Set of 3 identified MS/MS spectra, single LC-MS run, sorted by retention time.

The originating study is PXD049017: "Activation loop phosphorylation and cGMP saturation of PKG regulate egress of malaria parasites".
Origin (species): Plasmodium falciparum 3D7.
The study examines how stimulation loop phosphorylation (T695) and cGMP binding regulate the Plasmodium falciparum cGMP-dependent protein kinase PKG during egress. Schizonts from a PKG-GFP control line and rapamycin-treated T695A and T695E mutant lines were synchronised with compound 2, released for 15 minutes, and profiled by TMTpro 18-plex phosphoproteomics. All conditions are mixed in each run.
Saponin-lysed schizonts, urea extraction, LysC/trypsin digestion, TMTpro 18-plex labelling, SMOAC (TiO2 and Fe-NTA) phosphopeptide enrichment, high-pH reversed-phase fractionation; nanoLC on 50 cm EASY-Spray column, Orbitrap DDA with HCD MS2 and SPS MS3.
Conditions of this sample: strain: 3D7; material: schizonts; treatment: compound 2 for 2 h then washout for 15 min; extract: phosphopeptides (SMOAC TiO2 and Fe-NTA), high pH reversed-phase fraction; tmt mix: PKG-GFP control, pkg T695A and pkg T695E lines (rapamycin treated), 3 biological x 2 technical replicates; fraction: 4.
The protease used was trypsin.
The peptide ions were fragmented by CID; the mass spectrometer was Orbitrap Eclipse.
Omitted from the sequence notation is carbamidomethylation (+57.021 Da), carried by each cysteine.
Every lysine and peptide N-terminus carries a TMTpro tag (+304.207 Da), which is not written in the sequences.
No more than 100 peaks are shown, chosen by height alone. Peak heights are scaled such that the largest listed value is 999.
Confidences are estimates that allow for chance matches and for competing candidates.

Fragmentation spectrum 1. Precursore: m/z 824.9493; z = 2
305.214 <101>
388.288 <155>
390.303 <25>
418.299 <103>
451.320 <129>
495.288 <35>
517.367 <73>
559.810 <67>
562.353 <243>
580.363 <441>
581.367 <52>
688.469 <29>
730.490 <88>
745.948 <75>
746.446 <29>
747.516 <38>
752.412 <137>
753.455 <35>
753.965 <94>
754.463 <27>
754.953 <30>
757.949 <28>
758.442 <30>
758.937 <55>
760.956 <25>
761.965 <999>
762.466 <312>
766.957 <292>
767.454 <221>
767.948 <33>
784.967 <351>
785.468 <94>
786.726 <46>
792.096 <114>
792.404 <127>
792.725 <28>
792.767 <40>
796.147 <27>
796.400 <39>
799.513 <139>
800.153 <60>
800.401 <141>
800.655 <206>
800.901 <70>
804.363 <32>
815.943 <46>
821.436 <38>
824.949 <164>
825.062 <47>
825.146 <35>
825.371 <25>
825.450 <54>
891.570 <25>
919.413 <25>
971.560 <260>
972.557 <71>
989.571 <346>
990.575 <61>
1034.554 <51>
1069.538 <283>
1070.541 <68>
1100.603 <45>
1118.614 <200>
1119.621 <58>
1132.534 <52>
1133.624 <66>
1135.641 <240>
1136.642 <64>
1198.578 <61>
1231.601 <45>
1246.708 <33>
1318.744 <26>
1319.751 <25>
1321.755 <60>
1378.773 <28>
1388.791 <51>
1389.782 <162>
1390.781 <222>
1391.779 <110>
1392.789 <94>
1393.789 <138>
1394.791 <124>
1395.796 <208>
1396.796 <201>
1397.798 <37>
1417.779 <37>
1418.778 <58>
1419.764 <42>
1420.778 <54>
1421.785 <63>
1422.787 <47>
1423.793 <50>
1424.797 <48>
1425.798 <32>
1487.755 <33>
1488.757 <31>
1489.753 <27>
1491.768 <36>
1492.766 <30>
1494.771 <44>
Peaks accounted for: y2 580.36 | b7 1069.54 | b7-H3PO4 971.56 | y2-H2O 562.35 | p²⁺ 824.95 | b5-H3PO4 799.51 | y4 752.41 | y1 451.32 | b1 418.30 | intact tag 305.21 | b4 730.49 | b2 517.37 | b7-H3PO4 iso1 972.56 | b7 iso1 1070.54 | y8-H3PO4 1133.62 | b8 1198.58 | y7 1132.53 | y2 iso1 581.37 | y7-H3PO4 1034.55 | p-H2O²⁺ 815.94 | y8 1231.60 | b8-H3PO4 1100.60 | y5-H3PO4 821.44 | y5 919.41 | a1 390.30
Proposed peptide: LVGRS(+79.97)GDEK
Assignment confidence: firm
Calculated monoisotopic mass: 1647.8842 Da

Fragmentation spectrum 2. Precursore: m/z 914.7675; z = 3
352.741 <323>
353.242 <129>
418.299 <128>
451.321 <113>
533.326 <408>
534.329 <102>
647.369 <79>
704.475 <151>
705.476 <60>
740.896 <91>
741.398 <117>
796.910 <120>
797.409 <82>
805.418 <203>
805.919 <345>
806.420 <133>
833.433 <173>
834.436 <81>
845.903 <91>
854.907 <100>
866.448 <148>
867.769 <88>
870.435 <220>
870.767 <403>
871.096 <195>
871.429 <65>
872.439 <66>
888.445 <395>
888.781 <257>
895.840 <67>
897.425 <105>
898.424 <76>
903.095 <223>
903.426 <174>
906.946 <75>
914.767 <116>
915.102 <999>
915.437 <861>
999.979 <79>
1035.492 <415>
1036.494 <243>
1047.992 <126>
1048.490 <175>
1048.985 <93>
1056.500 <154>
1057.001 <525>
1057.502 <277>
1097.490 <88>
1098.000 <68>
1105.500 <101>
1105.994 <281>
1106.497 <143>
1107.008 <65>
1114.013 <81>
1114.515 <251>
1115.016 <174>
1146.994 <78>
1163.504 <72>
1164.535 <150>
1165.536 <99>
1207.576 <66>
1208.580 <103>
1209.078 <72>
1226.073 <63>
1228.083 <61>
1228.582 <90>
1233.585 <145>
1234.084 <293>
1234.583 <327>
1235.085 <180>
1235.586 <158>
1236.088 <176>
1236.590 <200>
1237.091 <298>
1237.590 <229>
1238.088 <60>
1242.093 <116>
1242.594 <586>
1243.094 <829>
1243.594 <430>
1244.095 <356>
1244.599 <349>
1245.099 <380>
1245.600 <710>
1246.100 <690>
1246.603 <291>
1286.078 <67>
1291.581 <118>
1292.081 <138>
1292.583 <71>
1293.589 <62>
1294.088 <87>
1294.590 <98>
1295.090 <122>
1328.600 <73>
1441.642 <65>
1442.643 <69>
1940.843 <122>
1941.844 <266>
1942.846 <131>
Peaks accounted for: b7 1035.49 | b2 533.33 | y11-H3PO4²⁺ iso1 805.92 | y3²⁺ 352.74 | b15-H3PO4 iso1 1941.84 | b7 iso1 1036.49 | y11-H3PO4²⁺ 805.42 | b5 833.43 | y16-H3PO4²⁺ 1056.50 | y3 704.48 | b8 1164.54 | y11-H3PO4²⁺ iso2 806.42 | b15-H3PO4 iso2 1942.85 | y3²⁺ iso1 353.24 | b1 418.30 | b15-H3PO4 1940.84 | y10-H3PO4²⁺ iso1 741.40 | p³⁺ 914.77 | y1 451.32 | b2 iso1 534.33 | b8 iso1 1165.54 | y10-H3PO4²⁺ 740.90 | b5 iso1 834.44 | y17-H3PO4²⁺ 1114.01 | b3 647.37 | b10 iso1 1442.64 | b10 1441.64 | y3 iso1 705.48
Proposed peptide: IDNGESDEYNSTNQS(+79.97)PRK
Assignment confidence: firm
Calculated monoisotopic mass: 2741.2791 Da

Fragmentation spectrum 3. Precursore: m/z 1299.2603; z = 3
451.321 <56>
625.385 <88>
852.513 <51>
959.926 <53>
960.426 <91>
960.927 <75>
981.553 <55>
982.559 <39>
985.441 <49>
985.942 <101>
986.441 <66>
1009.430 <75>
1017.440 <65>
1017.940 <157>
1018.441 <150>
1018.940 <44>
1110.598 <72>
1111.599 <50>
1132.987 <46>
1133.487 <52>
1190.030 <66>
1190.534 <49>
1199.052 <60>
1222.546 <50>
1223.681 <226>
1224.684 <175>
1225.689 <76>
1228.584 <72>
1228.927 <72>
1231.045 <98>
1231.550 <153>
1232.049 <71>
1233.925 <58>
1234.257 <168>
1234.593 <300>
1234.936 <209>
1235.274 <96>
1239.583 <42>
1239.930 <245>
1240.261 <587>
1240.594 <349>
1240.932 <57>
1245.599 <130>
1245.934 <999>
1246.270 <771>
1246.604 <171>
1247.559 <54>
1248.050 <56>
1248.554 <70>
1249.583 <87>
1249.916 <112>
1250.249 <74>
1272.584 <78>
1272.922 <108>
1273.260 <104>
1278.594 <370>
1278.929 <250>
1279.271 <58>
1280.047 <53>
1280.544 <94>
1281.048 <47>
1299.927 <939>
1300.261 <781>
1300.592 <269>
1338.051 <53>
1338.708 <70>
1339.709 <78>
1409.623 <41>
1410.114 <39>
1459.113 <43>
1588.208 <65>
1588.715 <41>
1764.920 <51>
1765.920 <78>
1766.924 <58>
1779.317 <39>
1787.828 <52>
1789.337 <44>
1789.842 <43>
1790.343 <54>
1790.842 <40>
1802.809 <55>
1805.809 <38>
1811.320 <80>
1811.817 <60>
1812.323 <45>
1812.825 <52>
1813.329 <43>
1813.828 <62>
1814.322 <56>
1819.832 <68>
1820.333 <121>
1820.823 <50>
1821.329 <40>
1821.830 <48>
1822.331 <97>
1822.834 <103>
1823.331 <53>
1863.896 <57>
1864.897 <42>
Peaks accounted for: y8 1223.68 | y8 iso1 1224.68 | b13²⁺ iso1 960.43 | y3 625.39 | y13-H3PO4 iso1 1765.92 | y9 iso1 1339.71 | y8 iso2 1225.69 | b13²⁺ iso2 960.93 | y7 1110.60 | y9 1338.71 | y17-NH3²⁺ 1190.03 | b14²⁺ 1017.44 | y13-H3PO4 iso2 1766.92 | y1 451.32 | y6 981.55 | b13²⁺ 959.93 | y5 852.51 | y13-H3PO4 1764.92 | y7 iso1 1111.60 | y17-NH3²⁺ iso1 1190.53 | y6 iso1 982.56
Proposed peptide: NNNNNNSFYNM(+15.99)RDDTELT(+79.97)DIEENISSK
Assignment confidence: good
Calculated monoisotopic mass: 3894.7501 Da